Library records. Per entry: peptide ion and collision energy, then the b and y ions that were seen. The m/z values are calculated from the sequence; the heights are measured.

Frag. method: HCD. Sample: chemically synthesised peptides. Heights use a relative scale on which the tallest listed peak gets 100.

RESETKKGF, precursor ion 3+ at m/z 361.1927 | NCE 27
166.0863 28 y1+
223.1077 10 y2+
286.1510 34 b2+
290.6763 87 y5++
351.2027 37 y3+
373.1830 57 b3+
398.7136 11 y7++
430.2352 23 b7++
458.7460 47 b8++
479.2976 35 y4+
502.2256 100 b4+
580.3453 22 y5+
603.2733 13 b5+
731.3682 43 b6+

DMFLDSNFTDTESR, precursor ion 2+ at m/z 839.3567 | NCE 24
175.1190 4 y1+
247.0747 47 b2+
262.1510 13 y2+
391.1936 8 y3+
394.1431 87 b3+
492.2412 13 y4+
507.2272 17 b4+
607.2682 16 y5+
622.2542 11 b5+
642.7888 7 y11++
708.3159 45 y6+
716.3230 27 y12++
823.3291 4 b7+
855.3843 30 y7+
969.4272 25 y8+
970.3975 18 b8+
1056.4592 50 y9+
1071.4452 3 b9+
1171.4862 100 y10+
1284.5702 42 y11+
1431.6387 6 y12+

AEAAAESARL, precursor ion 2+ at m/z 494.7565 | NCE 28
201.0870 86 b2+
272.1241 56 b3+
288.2030 3 y2+
323.6796 4 y6++
343.1612 23 b4+
359.1981 2 y7++
359.2401 6 y3+
394.7167 9 y8++
414.1983 7 b5+
429.2092 3 b9++
446.2722 29 y4+
459.2380 2 y9++
543.2409 2 b6+
575.3148 47 y5+
646.3519 82 y6+
717.3890 54 y7+
788.4261 100 y8+
917.4687 1 y9+

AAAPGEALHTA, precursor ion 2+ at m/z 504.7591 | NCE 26
143.0815 20 b2+
191.1026 3 y2+
214.1186 12 b3+
328.1616 3 y3+
398.2034 100 y8++
433.7220 28 y9++
441.2456 1 y4+
512.2827 3 y5+
641.3253 2 y6+
698.3468 9 y7+
795.3995 41 y8+
866.4366 5 y9+

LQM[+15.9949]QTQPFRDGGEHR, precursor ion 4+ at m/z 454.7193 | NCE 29
175.1190 7 y1+
242.1499 7 b2+
278.1353 5 y5++
312.1779 9 y2+
357.5091 10 y9+++
389.1853 4 b3+
413.6994 2 y7++
487.2336 5 y8++
517.2439 5 b4+
535.7599 100 y9++
555.2634 3 y5+
599.7892 7 y10++
618.2916 4 b5+
650.3130 6 y11++
714.3423 2 y12++

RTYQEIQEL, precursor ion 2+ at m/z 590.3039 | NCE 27
132.1019 20 y1+
258.1561 2 b2+
261.1445 13 y2+
275.1426 2 b4++
339.6639 12 b5++
389.2031 10 y3+
396.2060 15 b6++
421.2194 5 b3+
460.2352 7 b7++
524.7565 18 b8++
549.2780 18 b4+
678.3206 82 b5+
791.4046 100 b6+
919.4632 99 b7+
1048.5059 32 b8+

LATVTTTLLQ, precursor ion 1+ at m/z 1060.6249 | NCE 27
147.0764 21 y1+
260.1605 50 y2+
286.1761 15 b3+
373.2445 8 y3+
385.2445 19 b4+
474.2922 40 y4+
486.2922 40 b5+
575.3399 40 y5+
587.3399 33 b6+
676.3876 67 y6+
688.3876 35 b7+
775.4560 88 y7+
801.4716 87 b8+
876.5037 69 y8+
914.5557 100 b9+
947.5408 6 y9+

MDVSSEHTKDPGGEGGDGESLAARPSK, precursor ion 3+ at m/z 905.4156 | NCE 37
147.1128 5 y1+
234.1448 5 y2+
247.0747 100 b2+
315.1901 3 y6++
331.1976 26 y3+
346.1431 21 b3+
371.7321 2 y7++
415.2481 3 y8++
433.1751 8 b4+
487.2987 13 y4+
508.2802 6 y10++
558.3358 30 y5+
565.7428 3 b10++
622.8151 6 y13++
629.3729 69 y6+
649.2498 4 b6+
671.2906 3 b13++
715.8472 4 y15++
735.8119 5 b14++
742.4570 36 y7+
764.3226 3 b15++
786.3087 20 b7+
792.8843 49 y17++
829.4890 79 y8+
878.8576 3 b18++
887.3564 7 b8+
914.4452 8 y19++
943.3789 3 b19++
958.5316 14 y9+
964.9691 4 y20++
1015.5531 71 y10+
1033.4985 9 y21++
1130.4783 32 b10+
1185.0519 5 y24++
1187.6014 19 y12+
1244.6229 43 y13+
1341.5740 4 b13+
1373.6655 7 y14+
1430.6870 10 y15+
1470.6166 3 b14+
1487.7085 8 y16+
1584.7612 36 y17+
1699.7882 4 y18+